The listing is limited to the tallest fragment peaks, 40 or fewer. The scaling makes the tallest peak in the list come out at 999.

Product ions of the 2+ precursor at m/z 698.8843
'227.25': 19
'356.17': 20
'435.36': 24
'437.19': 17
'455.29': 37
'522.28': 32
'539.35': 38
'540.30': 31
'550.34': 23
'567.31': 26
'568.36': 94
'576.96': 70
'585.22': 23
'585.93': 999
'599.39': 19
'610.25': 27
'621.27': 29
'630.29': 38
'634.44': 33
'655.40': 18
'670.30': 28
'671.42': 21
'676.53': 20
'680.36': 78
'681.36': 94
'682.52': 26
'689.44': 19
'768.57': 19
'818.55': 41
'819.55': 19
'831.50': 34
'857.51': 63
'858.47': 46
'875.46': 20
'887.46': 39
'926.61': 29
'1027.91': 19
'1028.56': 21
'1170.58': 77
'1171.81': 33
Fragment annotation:
227.25  b2
435.36  y7++
522.28  y4
585.93  y10++
621.27  y5
857.51  b8-H2O
875.46  b8
926.61  y8
1170.58  y10
Matches: {"LLPFGTFVFEAR": "99%"}
Modified residues: none
Elemental formula: C69H101N15O16
Calculated mass: 1395.7551 Da
Intensity explained: 55%
Bonds covered: 5 of 11
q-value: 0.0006
Protein: DUF3817 domain-containing protein (MXAN_7409, Q1CVQ8)
Species: Myxococcus xanthus
Specificity: one end was not made by the enzyme

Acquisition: Species: Myxococcus xanthus DK 1622. Sample details: strain: DK1622; material: colony cells from interaction zone; medium: CTT agar (1.5%); pairing: wild type with wild type (non-boundary); genotype: wild type. Protease for the digest: trypsin. The measurements used LTQ Orbitrap Velos as the mass spectrometer and CID for fragmentation. Fragment tolerance: 0.5 m/z.